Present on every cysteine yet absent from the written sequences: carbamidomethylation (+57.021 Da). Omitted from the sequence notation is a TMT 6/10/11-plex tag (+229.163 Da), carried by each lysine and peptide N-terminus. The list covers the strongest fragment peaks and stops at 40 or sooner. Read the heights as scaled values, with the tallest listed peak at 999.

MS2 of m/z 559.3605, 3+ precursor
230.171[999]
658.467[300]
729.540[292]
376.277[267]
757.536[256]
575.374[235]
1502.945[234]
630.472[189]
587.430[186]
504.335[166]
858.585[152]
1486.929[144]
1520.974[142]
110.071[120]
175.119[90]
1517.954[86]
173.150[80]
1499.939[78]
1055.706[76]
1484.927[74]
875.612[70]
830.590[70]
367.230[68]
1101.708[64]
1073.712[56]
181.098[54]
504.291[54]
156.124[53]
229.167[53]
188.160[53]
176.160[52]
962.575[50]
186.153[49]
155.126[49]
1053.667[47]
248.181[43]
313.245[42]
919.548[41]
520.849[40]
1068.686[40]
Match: AKVTQSNLK 65%; VAKVTGGAASK 30%
Another sequence also explains some of the peaks.
Annotation for the leading candidate: 230.171 whole tag, 376.277 y1, 630.472 a2, 658.467 b2, 729.540 a3, 757.536 b3, 830.590 a4, 858.585 b4, 919.548 y6

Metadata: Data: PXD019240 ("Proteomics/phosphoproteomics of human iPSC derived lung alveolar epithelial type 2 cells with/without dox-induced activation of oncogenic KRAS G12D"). Derived from Homo sapiens. The sample: strain: iPSC line with NKX2-1 GFP and SFTPC tdTomato reporters; material: iPSC-derived alveolar epithelial type 2 cells; genotype: doxycycline-inducible KRAS G12D in AAVS1; extract: whole proteome; tmt mix: doxycycline vs vehicle. The proteins were cleaved with trypsin. The mass spectrometer was Q Exactive HF-X. The peak lists were processed by MaxQuant, which moves fragments of known charge to their 1+ m/z.